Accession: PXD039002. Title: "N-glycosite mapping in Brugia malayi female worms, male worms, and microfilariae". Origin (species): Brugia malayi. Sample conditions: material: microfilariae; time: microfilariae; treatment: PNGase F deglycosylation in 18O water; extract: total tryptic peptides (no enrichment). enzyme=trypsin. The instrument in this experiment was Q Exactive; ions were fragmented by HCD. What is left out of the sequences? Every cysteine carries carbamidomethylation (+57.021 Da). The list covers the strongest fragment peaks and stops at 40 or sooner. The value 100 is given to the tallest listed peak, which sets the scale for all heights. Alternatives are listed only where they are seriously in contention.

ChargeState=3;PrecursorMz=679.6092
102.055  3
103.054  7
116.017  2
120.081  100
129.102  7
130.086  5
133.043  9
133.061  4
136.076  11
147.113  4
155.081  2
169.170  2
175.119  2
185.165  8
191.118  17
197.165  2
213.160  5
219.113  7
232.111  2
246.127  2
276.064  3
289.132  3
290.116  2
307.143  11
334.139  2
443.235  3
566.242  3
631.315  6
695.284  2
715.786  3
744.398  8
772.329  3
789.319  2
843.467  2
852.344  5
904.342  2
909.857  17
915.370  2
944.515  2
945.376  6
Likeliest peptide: FADCIDREDGYECVCK - secure, 99%
Precursor error: -0.8 ppm
Matched intensity: 78%
Backbone bonds with an ion: 10 of 15
Source protein: EGF-like domain containing protein (Bma-mup-4, A0A4E9F8X6)
Residues the ladder does not order: D6-D9, G10-Y11, C13-V14
Peak annotations:
imm(F)	120.081
a(2)	191.118
y(14) 2+	909.857
imm(Y)	136.076
y(2)	307.143
imm(C(cam))	133.043
b(2)	219.113
y(1)-H2O	129.102
y(15) 2+	945.376
y(13) 2+	852.344
y(1)-NH3	130.086
y(1)	147.113
y(12) 2+	772.329
DC internal	276.064
imm(E)	102.055
y(2)-H2O	289.132
y(11) 2+	715.786
y(4)	566.242
b(3)	334.139
y(7)	915.370
y(2)-NH3	290.116
y(5)	695.284
Probable second peptide in the scan: VLEATVISTGPGGR (2+, m/z 678.88): y(1) 175.119, b(2) 213.160, y(5) 443.235, y(7) 631.315, y(8) 744.398, y(9) 843.467, y(10) 944.515